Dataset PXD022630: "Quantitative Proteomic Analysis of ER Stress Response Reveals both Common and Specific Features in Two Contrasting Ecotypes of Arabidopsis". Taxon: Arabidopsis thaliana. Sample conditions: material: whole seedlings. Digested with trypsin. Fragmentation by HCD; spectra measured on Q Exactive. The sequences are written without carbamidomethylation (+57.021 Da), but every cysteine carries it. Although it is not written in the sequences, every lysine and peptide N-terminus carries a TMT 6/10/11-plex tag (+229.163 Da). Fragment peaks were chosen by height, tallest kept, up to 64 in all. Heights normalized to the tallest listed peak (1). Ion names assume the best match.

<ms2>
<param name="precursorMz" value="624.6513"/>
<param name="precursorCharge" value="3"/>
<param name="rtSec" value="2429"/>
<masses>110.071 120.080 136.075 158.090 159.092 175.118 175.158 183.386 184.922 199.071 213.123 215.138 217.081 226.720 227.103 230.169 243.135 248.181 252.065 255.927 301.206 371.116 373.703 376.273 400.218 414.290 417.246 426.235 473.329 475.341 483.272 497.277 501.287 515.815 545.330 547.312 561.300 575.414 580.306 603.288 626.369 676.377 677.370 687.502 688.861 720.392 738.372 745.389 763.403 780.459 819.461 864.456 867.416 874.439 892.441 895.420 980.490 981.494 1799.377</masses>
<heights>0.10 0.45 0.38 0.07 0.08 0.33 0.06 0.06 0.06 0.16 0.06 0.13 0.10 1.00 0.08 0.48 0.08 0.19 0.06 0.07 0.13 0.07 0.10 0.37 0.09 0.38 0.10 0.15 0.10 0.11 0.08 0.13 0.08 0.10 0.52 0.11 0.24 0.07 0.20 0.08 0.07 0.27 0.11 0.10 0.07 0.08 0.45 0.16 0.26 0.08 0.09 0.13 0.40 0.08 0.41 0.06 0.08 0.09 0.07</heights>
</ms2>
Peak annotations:
136.075  imm Y
158.090  y1-NH3+
175.118  y1+
199.071  internal SE-H2O
215.138  internal EI-CO
217.081  internal SE
230.169  tag ion
243.135  internal EI
301.206  b1+
400.218  y3-NH3+
414.290  b2+
417.246  y3+
545.330  b3+
580.306  y4+
676.377  b4+
677.370  b4+ iso1
738.372  y6+
745.389  b5-H2O+
763.403  b5+
864.456  a6+
867.416  y7+
874.439  b6-H2O+
892.441  b6+
980.490  y8+
981.494  y8+ iso1
Proposed peptide: ALMMSEIESAYLER
Est. probability: 99%
Alternative assignments: none
Modified residues: only the fixed ones
Chemical formula: C78[13C]4H135N18[15N]O26S2
Calculated mass: 1870.9372 Da
Mass error: -2.7 ppm
Matched intensity: 54%
Cleavages seen: 11 of 13
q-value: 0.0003
Observed mass: 1870.932 Da
Order not shown by the fragments: S9-A10, L12-E13